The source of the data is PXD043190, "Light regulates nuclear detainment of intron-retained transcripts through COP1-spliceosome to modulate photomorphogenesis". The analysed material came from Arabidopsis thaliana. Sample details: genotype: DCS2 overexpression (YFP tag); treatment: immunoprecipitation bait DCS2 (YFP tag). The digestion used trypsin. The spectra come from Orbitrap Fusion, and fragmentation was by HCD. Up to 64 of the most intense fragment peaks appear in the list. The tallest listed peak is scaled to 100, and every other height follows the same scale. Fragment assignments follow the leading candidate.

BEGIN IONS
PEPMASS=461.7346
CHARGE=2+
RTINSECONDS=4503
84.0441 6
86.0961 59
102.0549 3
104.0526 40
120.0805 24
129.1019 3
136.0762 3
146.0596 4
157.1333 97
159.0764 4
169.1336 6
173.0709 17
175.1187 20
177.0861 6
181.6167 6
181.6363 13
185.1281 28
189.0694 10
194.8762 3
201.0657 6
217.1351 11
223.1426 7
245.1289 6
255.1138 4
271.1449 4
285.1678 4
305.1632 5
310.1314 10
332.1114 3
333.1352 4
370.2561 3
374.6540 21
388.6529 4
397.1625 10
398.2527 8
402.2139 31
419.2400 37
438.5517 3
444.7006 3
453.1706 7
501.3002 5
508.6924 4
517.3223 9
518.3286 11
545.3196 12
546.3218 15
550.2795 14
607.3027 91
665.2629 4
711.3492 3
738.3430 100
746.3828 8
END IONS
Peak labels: 175.1187 is y1 +R | 419.2400 is y3 +PF | 550.2795 is y4 +M | 607.3027 is y5 +G | 738.3430 is y6 +M | 185.1281 is b2 +AL | 305.1632 is y2-NH3 | 402.2139 is y3-NH3 | 157.1333 is a2 | 189.0694 is int. MG | 217.1351 is int. PF-CO | 245.1289 is int. PF | 86.0961 is imm(L/I) | 104.0526 is imm(M) | 120.0805 is imm(F)
Top hit: ALMGMPFR (very strong)
Modifications: none | Calculated monoisotopic mass: 921.4565 Da | Error: -2.0 ppm | Matched intensity: 70% | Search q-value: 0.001 | Protein match: Large ribosomal subunit protein uL5c (RPL5, O04603) | Residues: 226-233 | Organism: Arabidopsis thaliana | Termini: one end was not made by the enzyme | Residues the ladder does not order: A1-L2, P6-F7